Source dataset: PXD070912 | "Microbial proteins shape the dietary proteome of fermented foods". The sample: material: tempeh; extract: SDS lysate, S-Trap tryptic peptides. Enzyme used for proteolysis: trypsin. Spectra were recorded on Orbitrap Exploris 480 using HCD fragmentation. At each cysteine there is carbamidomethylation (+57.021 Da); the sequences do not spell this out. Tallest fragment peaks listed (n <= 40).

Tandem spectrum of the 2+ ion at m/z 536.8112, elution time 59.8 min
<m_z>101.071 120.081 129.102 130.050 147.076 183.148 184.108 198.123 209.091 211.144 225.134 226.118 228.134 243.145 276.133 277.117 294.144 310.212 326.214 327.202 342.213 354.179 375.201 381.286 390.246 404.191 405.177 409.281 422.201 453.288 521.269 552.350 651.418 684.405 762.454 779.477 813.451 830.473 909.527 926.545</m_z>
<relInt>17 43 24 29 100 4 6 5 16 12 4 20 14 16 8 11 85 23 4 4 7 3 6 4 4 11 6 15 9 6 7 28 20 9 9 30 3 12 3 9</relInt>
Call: NKPLVVQFQ
Estimated probability: 99%
Modified residues: none; Molecular formula: C50H81N13O13; Monoisotopic mass: 1071.6077 Da; Share of listed intensity explained: 89%; Cleavages seen: 5 of 8; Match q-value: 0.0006; Neutral mass: 1071.608 Da; Order not shown by the fragments: N1-K2, P3-V5
Fragment annotation: 147.076: y1 +Q; 294.144: y2 +F; 422.201: y3 +Q; 521.269: y4 +V; 830.473: y7 +PLV; 243.145: b2 +NK; 552.350: b5 +PLV; 651.418: b6 +V; 326.214: b6(2+); 779.477: b7 +Q; 390.246: b7(2+); 926.545: b8 +F; 130.050: y1-NH3; 276.133: y2-H2O; 277.117: y2-NH3; 404.191: y3-H2O; 405.177: y3-NH3; 813.451: y7-NH3; 225.134: b2-H2O; 226.118: b2-NH3; 762.454: b7-NH3; 183.148: internal PL-CO; 211.144: internal PL; 228.134: internal VQ; 310.212: internal PLV; 327.202: internal VVQ; 375.201: internal VQF; 409.281: internal PLVV; 684.405: internal PLVVQF; 101.071: Q immonium; 120.081: F immonium